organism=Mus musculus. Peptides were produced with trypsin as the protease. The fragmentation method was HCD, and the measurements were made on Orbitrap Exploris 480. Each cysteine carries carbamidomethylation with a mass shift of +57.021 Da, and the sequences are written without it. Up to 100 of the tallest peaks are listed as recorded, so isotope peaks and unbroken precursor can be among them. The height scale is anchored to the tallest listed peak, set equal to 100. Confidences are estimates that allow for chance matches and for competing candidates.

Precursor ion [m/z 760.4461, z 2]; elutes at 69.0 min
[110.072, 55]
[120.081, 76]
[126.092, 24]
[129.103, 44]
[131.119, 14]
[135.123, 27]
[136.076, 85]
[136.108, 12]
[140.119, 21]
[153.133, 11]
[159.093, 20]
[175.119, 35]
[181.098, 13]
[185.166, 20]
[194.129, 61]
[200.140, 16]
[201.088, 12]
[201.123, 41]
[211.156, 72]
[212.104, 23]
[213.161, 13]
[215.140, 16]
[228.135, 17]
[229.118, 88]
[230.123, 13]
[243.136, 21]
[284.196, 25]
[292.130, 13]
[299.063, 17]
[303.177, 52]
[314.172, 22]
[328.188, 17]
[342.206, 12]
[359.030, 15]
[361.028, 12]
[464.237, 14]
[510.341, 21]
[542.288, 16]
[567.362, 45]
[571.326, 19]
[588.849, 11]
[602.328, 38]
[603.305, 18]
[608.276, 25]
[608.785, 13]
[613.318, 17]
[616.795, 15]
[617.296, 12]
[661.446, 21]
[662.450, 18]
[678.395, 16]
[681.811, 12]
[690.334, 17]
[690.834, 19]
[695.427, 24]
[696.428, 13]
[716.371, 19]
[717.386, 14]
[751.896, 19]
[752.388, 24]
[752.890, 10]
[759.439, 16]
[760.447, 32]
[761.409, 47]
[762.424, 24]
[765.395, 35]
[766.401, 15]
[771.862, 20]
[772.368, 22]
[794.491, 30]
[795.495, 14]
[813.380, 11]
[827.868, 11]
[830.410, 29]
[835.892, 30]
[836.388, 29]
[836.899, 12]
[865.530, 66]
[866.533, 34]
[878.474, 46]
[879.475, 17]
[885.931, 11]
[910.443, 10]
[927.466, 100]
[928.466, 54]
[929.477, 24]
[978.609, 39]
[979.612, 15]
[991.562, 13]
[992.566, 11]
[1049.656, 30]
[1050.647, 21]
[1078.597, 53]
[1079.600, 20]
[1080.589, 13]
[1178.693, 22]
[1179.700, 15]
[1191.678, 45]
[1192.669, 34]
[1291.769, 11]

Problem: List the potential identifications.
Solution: VEIEAIAVQGPFIK(+6)
Estimated confidence: firm

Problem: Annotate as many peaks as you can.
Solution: imm(F) 120.08; y1-H2O 135.12; y1-NH3 136.11; y1 153.13; a2 201.12; b2 229.12; b2+i 230.12; internal IEA 314.17; b3 342.21; y4 510.34; b5 542.29; y5 567.36; y6-NH3 678.40; y6 695.43; y6+i 696.43; p²⁺ 760.45; y7 794.49; y7+i 795.50; y8 865.53; y8+i 866.53; y9 978.61; y9+i 979.61; y10 1049.66; y11 1178.69; y11+i 1179.70; y12 1291.77

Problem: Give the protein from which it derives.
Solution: 2-iminobutanoate/2-iminopropanoate deaminase (Rida, P52760), residues 121 to 134.

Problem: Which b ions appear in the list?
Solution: b2, b3 and b5.

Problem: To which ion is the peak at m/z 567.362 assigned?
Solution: m/z 567.362 represents y5, namely the last 5 residues (GPFIK), charge 1+.

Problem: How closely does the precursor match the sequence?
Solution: Compared with the calculated m/z (760.4449), the error amounts to +1.5 ppm.